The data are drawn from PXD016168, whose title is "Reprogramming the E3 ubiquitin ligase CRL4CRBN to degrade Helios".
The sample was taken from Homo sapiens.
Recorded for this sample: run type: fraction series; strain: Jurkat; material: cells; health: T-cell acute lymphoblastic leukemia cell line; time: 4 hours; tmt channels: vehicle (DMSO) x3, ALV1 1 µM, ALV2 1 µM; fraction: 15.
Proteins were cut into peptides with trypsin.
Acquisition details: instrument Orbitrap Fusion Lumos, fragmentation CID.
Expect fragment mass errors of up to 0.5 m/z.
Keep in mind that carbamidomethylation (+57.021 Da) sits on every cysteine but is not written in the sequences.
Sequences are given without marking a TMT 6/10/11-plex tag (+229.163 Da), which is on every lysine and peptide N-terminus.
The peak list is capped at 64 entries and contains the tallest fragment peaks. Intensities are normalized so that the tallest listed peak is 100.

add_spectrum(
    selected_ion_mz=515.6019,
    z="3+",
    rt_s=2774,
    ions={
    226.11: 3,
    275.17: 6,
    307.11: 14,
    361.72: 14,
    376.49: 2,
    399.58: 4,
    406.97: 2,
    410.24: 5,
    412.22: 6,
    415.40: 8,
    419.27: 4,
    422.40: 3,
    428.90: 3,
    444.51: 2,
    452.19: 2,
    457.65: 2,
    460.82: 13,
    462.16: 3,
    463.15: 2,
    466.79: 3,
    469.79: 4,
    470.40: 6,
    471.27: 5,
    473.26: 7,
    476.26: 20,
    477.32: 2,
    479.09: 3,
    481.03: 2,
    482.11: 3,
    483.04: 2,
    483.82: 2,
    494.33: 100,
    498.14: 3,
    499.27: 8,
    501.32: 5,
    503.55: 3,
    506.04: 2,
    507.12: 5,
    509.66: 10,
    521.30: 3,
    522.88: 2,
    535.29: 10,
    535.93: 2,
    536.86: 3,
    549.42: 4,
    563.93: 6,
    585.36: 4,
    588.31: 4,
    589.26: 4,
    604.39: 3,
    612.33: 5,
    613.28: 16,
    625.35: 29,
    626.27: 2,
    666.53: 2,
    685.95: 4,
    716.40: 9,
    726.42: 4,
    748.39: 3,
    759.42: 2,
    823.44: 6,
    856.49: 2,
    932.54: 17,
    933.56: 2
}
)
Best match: MTYPPLHGPM(ox)R
ID confidence: confident, 99%
Competing matches: nothing close
Chemical formula: C66[13C]4H110N17[15N]O17S2
Intensity explained: 44%
Protein match: Protein PRRC2C (PRRC2C, Q9Y520)
Precursor neutral mass: 1543.784 Da
Stretches of unproven order: M1-Y3
Peak labels:
307.11,y5++
361.72,b4++
410.24,b5++
412.22,y7++
419.27,y3
460.82,y8++
466.79,b6++
476.26,y4
477.32,y4 iso1
509.66,precursor-H2O+++
535.29,b7++
563.93,b8++
612.33,b9++
613.28,y5
625.35,b3
626.27,b3 iso1
685.95,b10++
726.42,y6
823.44,y7
932.54,b6
933.56,b6 iso1